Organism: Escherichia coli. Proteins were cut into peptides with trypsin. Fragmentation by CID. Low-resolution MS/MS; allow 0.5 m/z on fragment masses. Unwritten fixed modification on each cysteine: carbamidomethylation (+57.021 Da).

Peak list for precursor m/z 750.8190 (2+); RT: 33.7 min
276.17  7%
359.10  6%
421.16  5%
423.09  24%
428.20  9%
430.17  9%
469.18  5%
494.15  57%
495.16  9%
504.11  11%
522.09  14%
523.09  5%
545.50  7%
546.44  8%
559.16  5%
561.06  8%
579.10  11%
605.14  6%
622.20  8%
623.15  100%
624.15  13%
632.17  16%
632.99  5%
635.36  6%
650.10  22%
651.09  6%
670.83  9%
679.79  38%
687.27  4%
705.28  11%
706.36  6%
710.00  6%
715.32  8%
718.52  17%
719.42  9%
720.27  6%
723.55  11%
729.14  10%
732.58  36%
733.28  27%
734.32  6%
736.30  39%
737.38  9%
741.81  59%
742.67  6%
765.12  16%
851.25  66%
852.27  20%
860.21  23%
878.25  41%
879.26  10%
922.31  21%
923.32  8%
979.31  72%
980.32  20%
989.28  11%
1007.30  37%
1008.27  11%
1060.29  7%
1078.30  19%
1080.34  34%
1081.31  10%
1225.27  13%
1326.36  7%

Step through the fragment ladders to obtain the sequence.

Since the precursor at m/z 750.8190 has charge 2+, its neutral mass is 1499.623 Da.

y series, C-terminal residue first, counted from water plus a proton (19.018):
y2 276.17: +257.15 = a gap (could be A + W, or C(+57.02) + P, or E + K/Q, or R + T, in either order)
y3 423.09: +146.92 = possibly F, or M(+15.99)
y4 494.15: +71.06 = A
y5 623.15: +129.00 = E
y6 736.30: +113.15 = L/I
y7 851.25: +114.95 = D
y8 922.31: +71.06 = A
y9 979.31: +57.00 = G
y10 1080.34: +101.03 = T
Interval from the last y ion to the full peptide (MH+): 420.29 = an open gap

Start at 1.007 (a proton) and follow the b series from the N-terminus:
b? 421.16: +420.15 = an open gap
b? 522.09: +100.93 = T
b? 579.10: +57.01 = G
b? 650.10: +71.00 = A
b? 765.12: +115.02 = D
b? 878.25: +113.13 = L/I
b? 1007.30: +129.05 = E
b? 1078.30: +71.00 = A
b? 1225.27: +146.97 = possibly F, or M(+15.99)
b? 1326.36: +101.09 = T
Last b ion to MH+ minus water: 156.26 = R

These singly charged ions give only part of the sequence: <gap 420.15>TGADLEA<gap 146.97>TR. L is written for L/I.

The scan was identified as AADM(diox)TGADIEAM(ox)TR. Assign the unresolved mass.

AADM(diox) weighs 420.131, for the gap of 420.15.
M(ox) weighs 147.035, for the gap of 146.97.
Calculated mass 1499.623 Da; observed 1499.623 Da.

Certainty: 0.90
Matched peaks: 623.15: y(5); 979.31: y(9); 851.25: y(7); 741.81: precursor-H2O++; 494.15: y(4); 878.25: b(9); 736.30: y(6); 679.79: y(12)++; 1007.30: b(10); 1080.34: y(10); 423.09: y(3); 860.21: b(9)-H2O; 650.10: b(7); 922.31: y(8); 852.27: y(7) M+1; 980.32: y(9) M+1; 1078.30: b(11); 765.12: b(8); 632.17: b(7)-H2O; 522.09: b(5); 624.15: y(5) M+1; 1225.27: b(12); 989.28: b(10)-H2O; 1008.27: b(10) M+1; 504.11: b(5)-H2O; 579.10: b(6); 1081.31: y(10) M+1; 879.26: b(9) M+1; 670.83: y(12)-H2O++; 495.16: y(4) M+1; 737.38: y(6) M+1; 715.32: y(13)++; 561.06: b(6)-H2O; 923.32: y(8) M+1; 1060.29: b(11)-H2O; 276.17: y(2); 1326.36: b(13); 605.14: y(5)-H2O; 651.09: b(7) M+1; 523.09: b(5) M+1; 632.99: b(7)-H2O M+1; 421.16: b(4)